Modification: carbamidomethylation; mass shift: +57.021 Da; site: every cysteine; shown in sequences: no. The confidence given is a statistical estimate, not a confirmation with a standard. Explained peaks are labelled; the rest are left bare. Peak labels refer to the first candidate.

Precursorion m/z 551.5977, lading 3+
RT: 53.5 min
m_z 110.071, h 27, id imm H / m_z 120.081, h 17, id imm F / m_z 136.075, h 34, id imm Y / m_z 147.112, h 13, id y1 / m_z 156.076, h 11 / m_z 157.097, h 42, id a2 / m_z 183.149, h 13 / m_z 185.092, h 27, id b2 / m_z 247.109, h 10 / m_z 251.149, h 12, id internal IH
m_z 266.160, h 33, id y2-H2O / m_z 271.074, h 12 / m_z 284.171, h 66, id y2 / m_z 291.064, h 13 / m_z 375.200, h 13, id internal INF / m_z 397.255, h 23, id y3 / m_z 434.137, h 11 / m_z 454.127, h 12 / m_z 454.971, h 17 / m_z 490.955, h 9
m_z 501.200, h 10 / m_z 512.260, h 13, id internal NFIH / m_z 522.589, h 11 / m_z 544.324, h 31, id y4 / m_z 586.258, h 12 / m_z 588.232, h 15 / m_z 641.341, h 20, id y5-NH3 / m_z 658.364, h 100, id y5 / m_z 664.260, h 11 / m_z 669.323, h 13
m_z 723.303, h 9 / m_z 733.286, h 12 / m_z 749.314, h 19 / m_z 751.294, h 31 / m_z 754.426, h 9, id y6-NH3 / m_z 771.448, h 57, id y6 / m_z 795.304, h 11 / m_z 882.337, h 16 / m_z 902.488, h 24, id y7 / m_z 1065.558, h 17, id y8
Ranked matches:
1. SPLCEYMINFIHK at M+1 (prob. 90%)
Mods: only the fixed ones
Elemental formula: C75H114N18O20S2
Intensity explained: 67%
Source protein: Transcriptional enhancer factor TEF-3 (TEAD4, Q15561)
Location: 364-376
Organism: Homo sapiens
Precursor neutral mass: 1651.771 Da (M+1 peak)

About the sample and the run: The origin of the sample is Homo sapiens. The digesting enzyme was trypsin. Fragmented using HCD.